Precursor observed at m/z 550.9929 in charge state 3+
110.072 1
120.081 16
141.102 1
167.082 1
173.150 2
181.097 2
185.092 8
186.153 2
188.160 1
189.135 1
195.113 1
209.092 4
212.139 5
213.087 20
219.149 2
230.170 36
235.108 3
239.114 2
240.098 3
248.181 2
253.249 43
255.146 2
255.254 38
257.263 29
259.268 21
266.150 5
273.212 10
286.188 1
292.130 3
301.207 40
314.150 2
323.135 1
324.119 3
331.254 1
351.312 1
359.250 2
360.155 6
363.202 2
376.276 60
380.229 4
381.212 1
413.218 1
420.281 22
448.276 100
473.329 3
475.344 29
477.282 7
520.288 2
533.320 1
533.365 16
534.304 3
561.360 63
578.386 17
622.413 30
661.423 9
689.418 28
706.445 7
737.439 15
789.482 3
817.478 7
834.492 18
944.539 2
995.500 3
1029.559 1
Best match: (tmt)-AFLQQPDFVK(tmt)
P(correct): 99%
Mods: a TMT 6/10/11-plex tag on the N-terminus and a TMT 6/10/11-plex tag on K10
Chemical formula: C73[13C]8H125N15[15N]2O19
Matched intensity: 69%
Cleavages seen: 9 of 9
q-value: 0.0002
Organism: Pisum sativum
Order not fixed by the main ion series: none
Identified fragments:
immonium F: 120.08
internal-PD-CO: 185.09
internal-PD: 213.09
tag ion: 230.17
a(1): 273.21
b(1): 301.21
y(1)-NH3: 359.25
internal-PDF: 360.16
y(1): 376.28
a(2): 420.28
b(2): 448.28
y(2): 475.34
a(3): 533.37
b(3): 561.36
y(3): 622.41
a(4): 661.42
b(4): 689.42
y(4): 737.44
a(5): 789.48
b(5): 817.48
y(5): 834.49
y(6)-H2O: 944.54
b(7): 1029.56

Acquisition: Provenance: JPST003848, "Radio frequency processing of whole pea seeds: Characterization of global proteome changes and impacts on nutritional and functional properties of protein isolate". The analysed material came from Lathyrus oleraceus subsp. oleraceus. Sample details: material: seed protein isolate. Proteins were proteolysed with trypsin. Analysis was carried out on Q Exactive.